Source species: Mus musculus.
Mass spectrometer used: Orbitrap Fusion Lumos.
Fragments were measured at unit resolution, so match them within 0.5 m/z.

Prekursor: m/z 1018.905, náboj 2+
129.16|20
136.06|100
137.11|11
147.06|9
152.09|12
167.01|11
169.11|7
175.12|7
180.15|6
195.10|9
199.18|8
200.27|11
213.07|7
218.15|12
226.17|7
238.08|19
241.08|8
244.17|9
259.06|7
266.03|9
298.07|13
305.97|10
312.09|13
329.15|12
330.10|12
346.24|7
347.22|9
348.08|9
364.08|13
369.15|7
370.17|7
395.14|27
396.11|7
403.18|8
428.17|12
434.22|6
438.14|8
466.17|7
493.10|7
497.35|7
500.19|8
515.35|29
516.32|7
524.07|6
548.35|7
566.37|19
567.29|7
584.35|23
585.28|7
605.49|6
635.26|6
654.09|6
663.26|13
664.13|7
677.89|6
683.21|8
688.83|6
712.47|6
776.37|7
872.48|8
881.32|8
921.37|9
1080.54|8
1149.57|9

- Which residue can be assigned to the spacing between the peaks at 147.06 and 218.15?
  For a gap of 71.09, the match is alanine (A), with residue mass 71.04.

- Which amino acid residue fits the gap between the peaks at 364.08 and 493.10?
  With a residue mass of 129.04, glutamate (E) matches the gap of 129.02.

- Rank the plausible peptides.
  {"(+42.01)-S(+79.97)PGEAKS(+79.97)PAEAKS(+79.97)PAEAK": "almost certain, 99%"}

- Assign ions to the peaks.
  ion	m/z
y(1)-H2O	129.16
y(1)	147.06
y(2)	218.15
b(3)-H3PO4	266.03
y(3)-H2O	329.15
y(3)	347.22
b(3)	364.08
b(4)-H3PO4	395.14
b(4)-H3PO4 isotope	396.11
b(5)-H3PO4	466.17
b(4)	493.10
y(5)	515.35
y(5) isotope	516.32
y(6)-H3PO4	584.35
y(6)-H3PO4 isotope	585.28
y(7)-H3PO4	712.47
y(8)	881.32
y(11)-H3PO4	1080.54

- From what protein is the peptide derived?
  Neurofilament heavy polypeptide (Nefh, P19246), residues 745 to 762.